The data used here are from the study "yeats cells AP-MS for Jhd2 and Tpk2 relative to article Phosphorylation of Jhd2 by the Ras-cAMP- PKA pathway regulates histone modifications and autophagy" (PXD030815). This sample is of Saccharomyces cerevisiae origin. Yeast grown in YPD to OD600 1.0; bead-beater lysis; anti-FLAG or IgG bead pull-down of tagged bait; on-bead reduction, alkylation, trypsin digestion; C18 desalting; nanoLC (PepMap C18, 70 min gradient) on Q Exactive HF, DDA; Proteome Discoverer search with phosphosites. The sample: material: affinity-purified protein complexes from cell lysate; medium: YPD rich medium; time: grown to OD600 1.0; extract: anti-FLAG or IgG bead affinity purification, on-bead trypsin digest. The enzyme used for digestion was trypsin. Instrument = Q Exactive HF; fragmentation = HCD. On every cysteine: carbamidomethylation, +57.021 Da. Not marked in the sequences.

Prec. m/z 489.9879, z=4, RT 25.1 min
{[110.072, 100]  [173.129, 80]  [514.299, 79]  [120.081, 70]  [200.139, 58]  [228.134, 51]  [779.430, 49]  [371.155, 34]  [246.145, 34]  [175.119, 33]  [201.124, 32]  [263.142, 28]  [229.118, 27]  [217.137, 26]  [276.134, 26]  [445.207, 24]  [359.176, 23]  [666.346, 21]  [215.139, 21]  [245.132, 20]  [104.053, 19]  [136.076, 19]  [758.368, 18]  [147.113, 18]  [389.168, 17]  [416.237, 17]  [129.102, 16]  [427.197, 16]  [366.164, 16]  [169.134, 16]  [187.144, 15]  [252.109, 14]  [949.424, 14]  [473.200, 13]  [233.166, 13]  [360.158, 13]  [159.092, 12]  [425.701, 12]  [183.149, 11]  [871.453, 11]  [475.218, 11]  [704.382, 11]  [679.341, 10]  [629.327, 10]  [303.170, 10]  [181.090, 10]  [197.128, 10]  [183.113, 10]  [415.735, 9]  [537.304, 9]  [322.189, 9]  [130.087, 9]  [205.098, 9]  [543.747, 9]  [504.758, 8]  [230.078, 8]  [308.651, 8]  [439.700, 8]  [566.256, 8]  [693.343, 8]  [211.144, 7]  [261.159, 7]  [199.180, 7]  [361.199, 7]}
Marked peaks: 175.119 (y1 +R), 514.299 (y4 +PLE), 629.327 (y5 +D), 758.368 (y6 +E), 871.453 (y7 +I), 504.758 (y8++ +H), 252.109 (b2 +HN), 389.168 (b3 +H), 308.651 (b5++ +LN), 366.164 (b6++ +D), 439.700 (b7++ +F), 949.424 (b8 +A), 475.218 (b8++), 543.747 (b9++ +H), 371.155 (b3-H2O), 322.189 (AHI internal), 110.072 (imm(H)), 120.081 (imm(F))
Shortlist:
1. HNHLNDFAHIEDPLER | almost certain
Monoisotopic mass: 1955.9238 Da
Precursor error: -0.7 ppm
Intensity explained: 35%
Cleavages seen: 11 of 15
Protein: Inorganic phosphate transporter PHO84 (PHO84, P25297)
Protein positions: 30-45
Measured neutral mass: 1955.922 Da
Peptide ends: one end was not made by the enzyme